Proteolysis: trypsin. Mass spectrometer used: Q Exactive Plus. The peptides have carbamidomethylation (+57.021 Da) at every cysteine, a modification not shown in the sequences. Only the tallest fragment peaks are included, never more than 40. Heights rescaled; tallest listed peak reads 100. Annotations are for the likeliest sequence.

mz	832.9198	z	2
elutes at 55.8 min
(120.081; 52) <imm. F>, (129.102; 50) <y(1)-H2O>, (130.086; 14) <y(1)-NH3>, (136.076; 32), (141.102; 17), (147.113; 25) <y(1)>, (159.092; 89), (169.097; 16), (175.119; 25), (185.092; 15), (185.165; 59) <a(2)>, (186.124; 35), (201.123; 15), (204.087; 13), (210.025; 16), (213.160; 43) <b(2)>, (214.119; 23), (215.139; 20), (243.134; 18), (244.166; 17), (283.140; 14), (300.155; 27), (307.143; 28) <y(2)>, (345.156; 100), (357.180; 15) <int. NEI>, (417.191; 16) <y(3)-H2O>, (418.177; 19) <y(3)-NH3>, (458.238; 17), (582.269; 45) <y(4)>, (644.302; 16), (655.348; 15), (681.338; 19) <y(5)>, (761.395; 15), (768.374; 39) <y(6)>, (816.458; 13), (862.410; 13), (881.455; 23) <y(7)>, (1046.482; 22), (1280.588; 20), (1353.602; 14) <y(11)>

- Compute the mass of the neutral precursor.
  Taking the proton mass 1.00728 off the m/z and then multiplying by 2 gives 1663.825 Da.

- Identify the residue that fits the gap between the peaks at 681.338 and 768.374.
  The gap amounts to 87.036; the matching residue is serine (S) at residue mass 87.032.

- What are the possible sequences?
  LVVDNNEISVFQCK
Confidence in the match: 99%

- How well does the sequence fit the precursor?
  With a calculated m/z of 832.9193, the error comes to +0.7 ppm.